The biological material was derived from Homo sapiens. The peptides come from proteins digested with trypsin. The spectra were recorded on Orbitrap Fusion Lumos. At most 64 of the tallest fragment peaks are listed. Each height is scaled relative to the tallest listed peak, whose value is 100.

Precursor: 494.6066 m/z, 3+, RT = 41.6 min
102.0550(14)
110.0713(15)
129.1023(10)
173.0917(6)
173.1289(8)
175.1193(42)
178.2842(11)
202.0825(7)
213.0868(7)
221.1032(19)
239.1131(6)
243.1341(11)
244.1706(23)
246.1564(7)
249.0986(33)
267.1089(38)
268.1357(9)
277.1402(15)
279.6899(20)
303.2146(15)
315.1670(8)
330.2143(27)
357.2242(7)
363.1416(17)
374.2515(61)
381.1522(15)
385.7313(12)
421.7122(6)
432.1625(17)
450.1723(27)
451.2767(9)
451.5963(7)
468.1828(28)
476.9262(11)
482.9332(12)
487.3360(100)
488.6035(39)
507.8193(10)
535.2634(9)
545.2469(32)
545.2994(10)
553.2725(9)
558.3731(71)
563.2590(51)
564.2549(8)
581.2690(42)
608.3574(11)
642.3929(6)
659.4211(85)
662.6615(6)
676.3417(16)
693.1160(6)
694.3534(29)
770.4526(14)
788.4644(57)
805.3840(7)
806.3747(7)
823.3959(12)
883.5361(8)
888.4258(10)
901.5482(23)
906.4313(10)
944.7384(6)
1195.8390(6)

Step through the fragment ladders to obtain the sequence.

Precursor m/z 494.6066, charge 3+, neutral mass 1480.798 Da.

y series | from C-terminus | start H2O + H+ (19.018):
y1 175.1193: +156.1015 = R
y2 303.2146: +128.0953 = K
y3 374.2515: +71.0369 = A
y4 487.3360: +113.0845 = L/I
y5 558.3731: +71.0371 = A
y6 659.4211: +101.0480 = T
y7 788.4644: +129.0433 = E
y8 901.5482: +113.0838 = L/I
Mass difference, last y ion to MH+: 580.26 = a stretch that the mass alone does not identify

With a proton (1.007) as the starting point, the b ladder from the N-terminus reads:
b2 267.1089: +266.1016 = a gap, perhaps E + H
b3 381.1522: +114.0433 = N
b4 468.1828: +87.0306 = S
b5 581.2690: +113.0862 = L/I
b6 694.3534: +113.0844 = L/I
b7 823.3959: +129.0425 = E

Combined: <266.1016>NSLLETALAKR. These steps give only the mass of each gap. L = Leu or Ile.

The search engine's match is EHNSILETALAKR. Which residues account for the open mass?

EH weighs 266.102, for the gap of 266.1016.
The whole peptide comes to 1480.800 Da, against 1480.798 measured.

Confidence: 0.99
Peak labels:
102.0550: a1
110.0713: imm(H)
173.0917: int TA
175.1193: y1
202.0825: int NS
239.1131: a2
243.1341: int LE
244.1706: y4++
249.0986: b2-H2O
267.1089: b2
279.6899: y5++
303.2146: y2
315.1670: int NSI
330.2143: y6++
357.2242: y3-NH3
363.1416: b3-H2O
374.2515: y3
381.1522: b3
385.7313: y7-H2O++
450.1723: b4-H2O
451.2767: y8++
451.5963: y12+++
468.1828: b4
487.3360: y4
488.6035: prec-H2O+++
507.8193: y9++
553.2725: a5
558.3731: y5
563.2590: b5-H2O
581.2690: b5
608.3574: y11++
642.3929: y6-NH3
659.4211: y6
676.3417: b6-H2O
694.3534: b6
770.4526: y7-H2O
788.4644: y7
805.3840: b7-H2O
806.3747: b7-NH3
823.3959: b7
883.5361: y8-H2O
901.5482: y8
906.4313: b8-H2O